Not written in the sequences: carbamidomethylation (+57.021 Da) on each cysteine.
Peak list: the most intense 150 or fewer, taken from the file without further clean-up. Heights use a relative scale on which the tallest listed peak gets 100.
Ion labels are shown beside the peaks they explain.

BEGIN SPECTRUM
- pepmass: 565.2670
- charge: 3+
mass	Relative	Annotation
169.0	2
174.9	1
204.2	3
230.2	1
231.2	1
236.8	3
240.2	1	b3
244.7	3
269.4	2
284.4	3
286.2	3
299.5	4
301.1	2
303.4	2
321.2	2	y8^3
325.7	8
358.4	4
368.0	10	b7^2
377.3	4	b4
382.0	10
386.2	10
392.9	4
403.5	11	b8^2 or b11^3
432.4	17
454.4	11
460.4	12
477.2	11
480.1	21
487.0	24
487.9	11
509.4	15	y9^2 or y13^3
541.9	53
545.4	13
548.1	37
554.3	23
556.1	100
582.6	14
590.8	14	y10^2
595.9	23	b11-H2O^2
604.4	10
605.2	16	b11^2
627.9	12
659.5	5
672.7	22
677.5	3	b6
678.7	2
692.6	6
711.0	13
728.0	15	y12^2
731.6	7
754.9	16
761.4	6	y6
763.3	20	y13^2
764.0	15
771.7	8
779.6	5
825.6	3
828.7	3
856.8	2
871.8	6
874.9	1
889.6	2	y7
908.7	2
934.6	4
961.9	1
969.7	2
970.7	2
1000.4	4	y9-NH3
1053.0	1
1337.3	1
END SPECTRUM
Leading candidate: (+26)-AAAHHYGAQCDKPNK
Assignment confidence: probable
Calculated mass: 1692.7791 Da | Intensity explained: 21% | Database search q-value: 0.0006 | Protein: NADH dehydrogenase [ubiquinone] 1 alpha subcomplex subunit 8 (NDUFA8, P51970) | Protein positions: 27-41

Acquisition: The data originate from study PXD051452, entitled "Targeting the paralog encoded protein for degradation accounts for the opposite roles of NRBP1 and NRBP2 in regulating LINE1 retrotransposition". The sample was prepared from Homo sapiens. Sample conditions: strain: MCF-7; material: cells; extract: immunoprecipitate, in-gel trypsin digest. The proteins were cleaved with trypsin. MS2 resolution: low (0.5 m/z tolerance).